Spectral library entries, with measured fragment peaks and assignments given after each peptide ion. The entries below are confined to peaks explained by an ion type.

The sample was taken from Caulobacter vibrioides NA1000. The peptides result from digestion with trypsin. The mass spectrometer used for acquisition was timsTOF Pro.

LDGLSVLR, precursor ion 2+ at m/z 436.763
288.207=67 [y2] 387.267=48 [y3] 474.303=432 [y4]
587.393=101 [y5] 626.389=91 [y6-H2O] 644.406=999 [y6]
741.437=25 [y7-H2O] 759.438=938 [y7]
Probability: 99%

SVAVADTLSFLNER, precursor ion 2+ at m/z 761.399
242.148=31 [internal AVA] 258.144=585 [b3] 304.161=45 [y2]
329.217=201 [a4] 339.204=89 [b4-H2O] 357.177=63 [internal LNE]
357.215=264 [b4] 400.254=78 [a5] 401.203=44 [internal ADTL]
410.239=93 [b5-H2O] 418.204=258 [y3] 428.250=107 [b5]
525.267=60 [b6-H2O] 531.288=227 [y4] 543.273=80 [b6]
583.298=77 [y10++] 626.315=121 [b7-H2O] 632.829=60 [y11++]
644.323=157 [b7] 678.356=409 [y5] 739.397=130 [b8-H2O]
752.393=50 [parent-H2O++] 757.413=55 [b8] 765.389=999 [y6]
826.431=53 [b9-H2O] 878.473=400 [y7] 973.506=33 [b10-H2O]
979.520=374 [y8] 1076.531=45 [y9-H2O] 1094.546=635 [y9]
1147.574=175 [y10-H2O] 1165.583=950 [y10] 1264.653=183 [y11]
1317.678=118 [y12-H2O] 1335.686=160 [y12] 1336.689=228 [y12 isotope]
Probability: 99%

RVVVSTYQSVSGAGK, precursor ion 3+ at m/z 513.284
292.131=53 [internal YQ] 332.192=221 [y4] 355.246=200 [b3]
419.222=397 [y5] 501.775=50 [b9-H2O++] 518.294=158 [y6]
523.333=276 [b5-H2O] 541.344=53 [b5] 605.323=576 [y7]
623.336=37 [b12-H2O++] 624.383=469 [b6-H2O] 642.391=999 [b6]
716.369=206 [y8-NH3] 733.386=164 [y8] 777.464=237 [a7]
787.441=39 [b7-H2O] 805.457=234 [b7] 896.451=88 [y9]
933.519=164 [b8]
Probability: 99%

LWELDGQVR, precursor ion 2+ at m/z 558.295
272.175=223 [a2] 274.185=15 [y2] 278.644=12 [y5-H2O++]
300.169=137 [b2] 316.126=49 [internal WE] 385.223=12 [y3-NH3]
429.212=93 [b3] 459.266=205 [y4] 556.288=15 [y5-H2O]
574.294=301 [y5] 657.327=29 [b5] 669.371=12 [y6-H2O]
670.344=13 [y6-NH3] 687.377=481 [y6] 798.409=97 [y7-H2O]
816.419=999 [y7] 985.469=72 [y8-NH3] 1002.504=200 [y8]
Probability: 99%

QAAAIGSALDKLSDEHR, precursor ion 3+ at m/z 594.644
325.148=229 [b4-NH3] 423.202=79 [y3-H2O] 441.222=47 [y3]
442.733=154 [y7++] 500.254=134 [y8++] 556.246=67 [y4]
556.784=154 [y9++] 561.318=73 [b12-H2O++] 588.636=999 [parent-H2O+++]
604.835=55 [b13-H2O++] 643.280=51 [y5] 662.837=71 [b14-NH3++]
664.332=229 [y12++] 720.872=26 [y13++] 756.354=180 [y6]
827.430=128 [y16++] 1112.566=67 [y9]
Probability: 99%